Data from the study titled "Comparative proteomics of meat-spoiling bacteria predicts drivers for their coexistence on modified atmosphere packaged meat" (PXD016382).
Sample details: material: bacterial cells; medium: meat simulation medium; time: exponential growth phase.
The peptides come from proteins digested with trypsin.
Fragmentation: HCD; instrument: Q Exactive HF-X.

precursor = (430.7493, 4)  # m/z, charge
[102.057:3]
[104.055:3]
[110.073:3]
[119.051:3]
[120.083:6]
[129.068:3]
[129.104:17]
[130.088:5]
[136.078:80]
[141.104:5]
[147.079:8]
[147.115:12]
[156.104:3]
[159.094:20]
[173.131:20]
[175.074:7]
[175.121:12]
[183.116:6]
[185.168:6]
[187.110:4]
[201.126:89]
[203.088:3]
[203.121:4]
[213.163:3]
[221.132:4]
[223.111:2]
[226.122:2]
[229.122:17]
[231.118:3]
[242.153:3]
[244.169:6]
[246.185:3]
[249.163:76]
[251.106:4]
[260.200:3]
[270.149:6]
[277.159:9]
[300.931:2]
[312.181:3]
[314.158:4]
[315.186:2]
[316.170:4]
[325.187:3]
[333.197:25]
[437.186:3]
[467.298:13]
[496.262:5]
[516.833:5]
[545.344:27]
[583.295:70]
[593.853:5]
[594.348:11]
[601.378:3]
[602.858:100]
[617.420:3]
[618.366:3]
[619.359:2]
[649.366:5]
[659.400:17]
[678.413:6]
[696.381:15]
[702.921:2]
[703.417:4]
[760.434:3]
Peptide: DLSSIN(deam)GVVRPGIVHR, probability 0.99
Mods: deamidation on N6
Elemental formula: C74H126N24O23
Theoretical neutral mass: 1718.9428 Da
Error: +14.7 ppm
Share of listed intensity explained: 38%
Cleavages seen: 10 of 15
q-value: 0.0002
Protein match: Pseudouridine synthase (rluD, A0A1D2LDF9)
Position in protein: 121-136
Taxon: Brochothrix thermosphacta
Residues the ladder does not order: D1-L2, V9-R10, P11-V14
Identified fragments: 602.858 -> y11++ | 201.126 -> a2 | 545.344 -> y10++ | 659.400 -> y12++ | 229.122 -> b2 | 467.298 -> y8++ | 175.121 -> y1 | 594.348 -> y11-NH3++ | 678.413 -> y6 | 516.833 -> y9++ | 703.417 -> y13++ isotope | 110.073 -> H immonium | 312.181 -> y2 | 702.921 -> y13++